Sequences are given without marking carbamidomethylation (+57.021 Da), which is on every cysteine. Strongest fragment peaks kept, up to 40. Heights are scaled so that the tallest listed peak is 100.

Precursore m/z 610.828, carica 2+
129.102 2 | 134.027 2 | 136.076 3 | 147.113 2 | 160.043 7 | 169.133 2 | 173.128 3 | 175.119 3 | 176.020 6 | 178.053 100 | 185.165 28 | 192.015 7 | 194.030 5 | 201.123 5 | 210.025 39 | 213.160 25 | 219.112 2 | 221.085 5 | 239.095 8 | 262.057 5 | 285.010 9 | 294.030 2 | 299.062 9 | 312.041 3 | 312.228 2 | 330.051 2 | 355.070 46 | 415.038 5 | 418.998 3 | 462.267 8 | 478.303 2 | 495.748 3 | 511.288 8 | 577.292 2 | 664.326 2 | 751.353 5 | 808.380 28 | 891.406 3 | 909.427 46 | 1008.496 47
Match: VIVTGSSDSTVR - confident, 99%
Modified residues: none
Elemental formula: C50H89N15O20
Matched intensity: 42%
Backbone bonds with an ion: 8 of 11
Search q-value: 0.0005
Source protein: F-box/WD repeat-containing protein 11 (Fbxw11, Q5SRY7)
Position in protein: 292-303
Organism: Mus musculus
Observed mass: 1219.641 Da
Order not fixed by the main ion series: V1-I2, S9-V11
Annotated peaks:
mz,ion
1008.496,y10
909.427,y9
185.165,a2
808.380,y8
213.160,b2
462.267,y4
201.123,internal VT
751.353,y7
173.128,internal VT-CO
495.748,y10-H2O²⁺
175.119,y1
664.326,y6
312.228,b3
577.292,y5

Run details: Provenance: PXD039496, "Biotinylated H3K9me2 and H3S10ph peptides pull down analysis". Taxon: Mus musculus. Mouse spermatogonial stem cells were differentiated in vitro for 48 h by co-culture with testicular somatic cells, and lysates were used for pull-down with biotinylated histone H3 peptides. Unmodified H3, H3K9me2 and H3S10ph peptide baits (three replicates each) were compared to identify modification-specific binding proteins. Experimental condition: strain: EGFP-SSC cell line; material: spermatogonial stem cell lysate; treatment: H3K9me2 peptide bait; time: 48 h differentiation co-culture; extract: biotin-streptavidin peptide pull-down, on-bead digest. Digestion: trypsin. Data were collected on Orbitrap Fusion Lumos. Where isotope peaks gave a fragment's charge, it was converted to its singly charged m/z.